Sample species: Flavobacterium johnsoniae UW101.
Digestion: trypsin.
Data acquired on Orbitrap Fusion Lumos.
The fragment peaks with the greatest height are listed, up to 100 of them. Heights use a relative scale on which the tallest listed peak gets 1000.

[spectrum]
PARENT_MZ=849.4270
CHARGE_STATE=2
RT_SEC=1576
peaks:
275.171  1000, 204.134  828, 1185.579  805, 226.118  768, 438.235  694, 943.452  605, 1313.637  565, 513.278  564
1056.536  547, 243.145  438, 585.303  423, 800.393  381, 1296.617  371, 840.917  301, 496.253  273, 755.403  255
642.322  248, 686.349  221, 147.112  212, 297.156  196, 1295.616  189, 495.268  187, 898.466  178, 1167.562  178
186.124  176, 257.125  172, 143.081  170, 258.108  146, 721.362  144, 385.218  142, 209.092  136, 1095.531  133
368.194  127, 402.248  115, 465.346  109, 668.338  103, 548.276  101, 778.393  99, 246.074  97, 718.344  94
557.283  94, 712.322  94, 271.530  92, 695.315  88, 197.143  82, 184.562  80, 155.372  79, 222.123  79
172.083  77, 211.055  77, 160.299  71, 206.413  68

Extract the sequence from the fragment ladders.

Precursor m/z 849.4270, charge 2+, neutral mass 1696.839 Da.

y ions read from the C-terminal end; the starting point is water plus a proton (19.018):
y1 147.112: +128.094 = K
y2 204.134: +57.022 = G
y3 275.171: +71.037 = A
y4 438.235: +163.064 = Y
y5 585.303: +147.068 = F
y6 686.349: +101.046 = T
y7 800.393: +114.044 = N
y8 943.452: +143.059 = E(+14.02)
y9 1056.536: +113.084 = L/I
y10 1185.579: +129.043 = E
y11 1313.637: +128.058 = Q
Last y ion to whole peptide (MH+): 384.21 = a stretch of undetermined residues

b ions, from the N-terminus, starting at a proton (1.007):
b2 143.081: +142.074 = perhaps A + A
b3 257.125: +114.044 = N
b4 385.218: +128.093 = K
b5 513.278: +128.060 = Q
b6 642.322: +129.044 = E
b7 755.403: +113.081 = L/I
b8 898.466: +143.063 = E(+14.02)

Partial sequence: [142.074]NKQELE(+14.02)NTFYAGK. L is written for L/I.

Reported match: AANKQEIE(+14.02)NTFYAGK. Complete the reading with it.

- AA: calculated 142.074, observed 142.074
Peptide mass: 1696.842 Da (calculated).

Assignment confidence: 0.90
Matched peaks:
143.081 → b(2)
147.112 → y(1)
186.124 → y(2)-18
204.134 → y(2)
243.145 → internal NK
257.125 → b(3)
258.108 → internal QE
275.171 → y(3)
368.194 → b(4)-17
385.218 → b(4)
438.235 → y(4)
495.268 → b(5)-18
496.253 → b(5)-17
513.278 → b(5)
548.276 → b(10)-18^2
557.283 → b(10)^2
585.303 → y(5)
642.322 → b(6)
668.338 → y(6)-18
686.349 → y(6)
755.403 → b(7)
778.393 → y(13)^2
800.393 → y(7)
840.917 → p-17^2
898.466 → b(8)
943.452 → y(8)
1056.536 → y(9)
1167.562 → y(10)-18
1185.579 → y(10)
1295.616 → y(11)-18
1296.617 → y(11)-17
1313.637 → y(11)